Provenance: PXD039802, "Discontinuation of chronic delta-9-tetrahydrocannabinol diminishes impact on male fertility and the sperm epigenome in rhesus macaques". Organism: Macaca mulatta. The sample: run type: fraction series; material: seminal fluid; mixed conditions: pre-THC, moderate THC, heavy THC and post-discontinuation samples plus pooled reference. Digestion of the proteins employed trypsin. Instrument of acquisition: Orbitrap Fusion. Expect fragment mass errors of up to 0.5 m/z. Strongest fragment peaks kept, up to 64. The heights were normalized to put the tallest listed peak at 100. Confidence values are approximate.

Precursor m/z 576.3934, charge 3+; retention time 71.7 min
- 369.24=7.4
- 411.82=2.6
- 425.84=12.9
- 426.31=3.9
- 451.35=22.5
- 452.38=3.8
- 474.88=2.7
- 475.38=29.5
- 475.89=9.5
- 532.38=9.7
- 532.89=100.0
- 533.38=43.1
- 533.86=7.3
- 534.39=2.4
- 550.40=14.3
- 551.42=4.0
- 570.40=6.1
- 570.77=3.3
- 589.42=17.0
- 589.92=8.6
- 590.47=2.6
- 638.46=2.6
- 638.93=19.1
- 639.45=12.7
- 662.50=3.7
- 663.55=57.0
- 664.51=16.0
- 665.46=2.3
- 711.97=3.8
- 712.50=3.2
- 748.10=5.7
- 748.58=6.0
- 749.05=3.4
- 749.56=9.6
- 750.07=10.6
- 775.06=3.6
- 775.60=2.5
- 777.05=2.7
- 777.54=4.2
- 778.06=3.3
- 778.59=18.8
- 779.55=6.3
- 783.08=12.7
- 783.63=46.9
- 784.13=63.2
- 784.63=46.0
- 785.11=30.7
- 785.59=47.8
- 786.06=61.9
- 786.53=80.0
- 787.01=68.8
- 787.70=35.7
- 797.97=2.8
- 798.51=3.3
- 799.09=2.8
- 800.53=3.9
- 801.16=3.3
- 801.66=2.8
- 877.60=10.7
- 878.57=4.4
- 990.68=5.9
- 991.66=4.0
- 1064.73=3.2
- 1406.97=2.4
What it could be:
1) (tmtpro)-K(tmtpro)IVDLVK(tmtpro) | near certain, 99%
Modifications: a TMTpro tag on the N-terminus, a TMTpro tag on K1 and a TMTpro tag on K7
Molecular formula: C62[13C]21H146N12[15N]6O19
Explained intensity: 35%
Bonds covered: 6 of 6
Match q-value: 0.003
Order not fixed by the main ion series: none
What each peak is:
532.89 → b4^2+
663.55 → y3
475.38 → b3^2+
451.35 → y1
638.93 → b6^2+
778.59 → y4
589.42 → b5^2+
664.51 → y3 13C
550.40 → y2
425.84 → b2^2+
877.60 → y5
532.38 → y2-H2O
369.24 → b1^2+
779.55 → y4 13C
990.68 → y6
878.57 → y5 13C
991.66 → y6 13C
551.42 → y2 13C
452.38 → y1 13C
1064.73 → b4